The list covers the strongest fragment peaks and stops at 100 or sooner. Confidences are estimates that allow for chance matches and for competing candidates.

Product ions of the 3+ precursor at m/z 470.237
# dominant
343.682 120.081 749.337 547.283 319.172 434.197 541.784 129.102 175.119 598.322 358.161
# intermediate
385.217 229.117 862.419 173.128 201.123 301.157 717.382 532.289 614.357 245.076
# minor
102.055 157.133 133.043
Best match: RDLFC[Carbamidomethyl]GLLDGSR
Conf.: 99%
Modifications: carbamidomethylation on C5
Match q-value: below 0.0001
From protein: Methionine/glutamine aminotransferase (PP_0858, Q88PJ2)
Taxon: Pseudomonas putida
Stretches of unproven order: R1-L3, G10-S11
Peak identities:
- immonium F, 120.081
- b6, 749.337
- y5, 547.283
- y3, 319.172
- y4, 434.197
- y1, 175.119
- b3, 385.217
- int(DL), 229.117
- b7, 862.419
- int(DL-CO), 201.123
- y3-H2O, 301.157
- y7, 717.382
- b4, 532.289
- immonium C(cam), 133.043

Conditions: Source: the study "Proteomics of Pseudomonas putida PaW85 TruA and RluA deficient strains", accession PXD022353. The origin of the sample is Pseudomonas putida KT2440. Sample details: strain: PaW85 (KT2440 isogenic); material: whole cells; genotype: wild type; medium: M9 glucose + casamino acids; time: mid-log phase. Cleaved with trypsin. MS/MS acquired on LTQ Orbitrap XL.